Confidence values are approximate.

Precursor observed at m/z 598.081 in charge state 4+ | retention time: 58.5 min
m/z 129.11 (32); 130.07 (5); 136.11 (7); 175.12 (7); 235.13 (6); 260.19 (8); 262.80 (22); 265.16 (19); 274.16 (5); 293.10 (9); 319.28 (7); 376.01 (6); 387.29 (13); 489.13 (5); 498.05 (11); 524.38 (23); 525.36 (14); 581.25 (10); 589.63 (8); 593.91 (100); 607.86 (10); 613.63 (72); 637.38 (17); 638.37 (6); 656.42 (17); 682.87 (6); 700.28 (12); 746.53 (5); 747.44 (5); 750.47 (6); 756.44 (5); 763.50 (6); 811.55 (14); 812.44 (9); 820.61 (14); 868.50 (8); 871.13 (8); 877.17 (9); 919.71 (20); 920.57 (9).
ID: EYMKPHVRPIMQELLHIVR, 0.99
Theoretical neutral mass: 2388.2922 Da | Bond coverage: 10 of 18 | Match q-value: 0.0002 | Source protein: Importin-8 (IPO8, O15397) | Residues: 534-552 | Species: Homo sapiens | Neutral mass: 2388.295 Da
Annotation:
mz,ion
175.12,y1
274.16,y2
387.29,y3
524.38,y4
262.80,y4^2+
637.38,y5
319.28,y5^2+
750.47,y6
376.01,y6^2+
871.13,y14^2+
581.25,y14^3+
919.71,y15^2+
613.63,y15^3+
656.42,y16^3+
293.10,b2
820.61,b13^2+
877.17,b14^2+
682.87,b11-18^2+
811.55,b13-18^2+
265.16,a2
593.91,precursor-18^4+
136.11,Imm-Y
638.37,y5 isotope

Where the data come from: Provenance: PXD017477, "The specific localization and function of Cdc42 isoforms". Sample organism: Homo sapiens. Recorded for this sample: strain: HEK; material: cell lysate; extract: GFP-Trap immunoprecipitation, on-bead trypsin/LysC digest; time: 2 days after transfection. Proteolysis: trypsin. Spectra were acquired by HCD fragmentation; the instrument was Orbitrap Fusion. The fragment scans are low resolution (about ±0.5 m/z).